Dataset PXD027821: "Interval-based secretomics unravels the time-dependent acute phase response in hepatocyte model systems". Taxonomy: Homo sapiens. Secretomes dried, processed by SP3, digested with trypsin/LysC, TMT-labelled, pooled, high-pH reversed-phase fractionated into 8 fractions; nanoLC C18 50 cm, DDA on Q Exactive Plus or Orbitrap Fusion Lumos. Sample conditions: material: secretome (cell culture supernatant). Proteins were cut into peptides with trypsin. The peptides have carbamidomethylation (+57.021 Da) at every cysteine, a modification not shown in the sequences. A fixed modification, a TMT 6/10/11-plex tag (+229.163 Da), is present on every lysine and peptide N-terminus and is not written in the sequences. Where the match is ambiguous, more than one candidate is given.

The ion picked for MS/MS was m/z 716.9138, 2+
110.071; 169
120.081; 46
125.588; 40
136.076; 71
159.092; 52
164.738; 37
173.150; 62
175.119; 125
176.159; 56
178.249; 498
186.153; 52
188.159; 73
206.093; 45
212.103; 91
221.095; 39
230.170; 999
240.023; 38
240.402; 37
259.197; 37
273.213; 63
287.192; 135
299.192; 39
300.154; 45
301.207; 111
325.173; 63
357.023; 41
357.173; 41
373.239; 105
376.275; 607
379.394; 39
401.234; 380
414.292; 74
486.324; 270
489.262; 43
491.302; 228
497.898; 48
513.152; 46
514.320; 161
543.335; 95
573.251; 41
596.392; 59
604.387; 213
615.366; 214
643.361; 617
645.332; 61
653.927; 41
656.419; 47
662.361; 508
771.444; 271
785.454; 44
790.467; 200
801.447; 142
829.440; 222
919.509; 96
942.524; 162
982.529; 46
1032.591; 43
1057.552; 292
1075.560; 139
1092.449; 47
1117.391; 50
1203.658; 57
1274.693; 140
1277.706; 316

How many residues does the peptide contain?
It contains 8 residues.

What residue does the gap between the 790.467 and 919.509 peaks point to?
Observed difference: 129.042. Matching residue: glutamate (E). Residue mass: 129.043.

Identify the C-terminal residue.
Residue: lysine (K).

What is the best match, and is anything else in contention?
GNLEWLDK, firm

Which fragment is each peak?
159.09 immonium W, 230.17 tag ion, 259.20 a1, 287.19 b1, 373.24 a2, 376.28 y1, 401.23 b2, 486.32 a3, 491.30 y2, 514.32 b3, 604.39 y3, 615.37 a4, 643.36 b4, 790.47 y4, 801.45 a5, 829.44 b5, 919.51 y5, 942.52 b6, 1032.59 y6, 1057.55 b7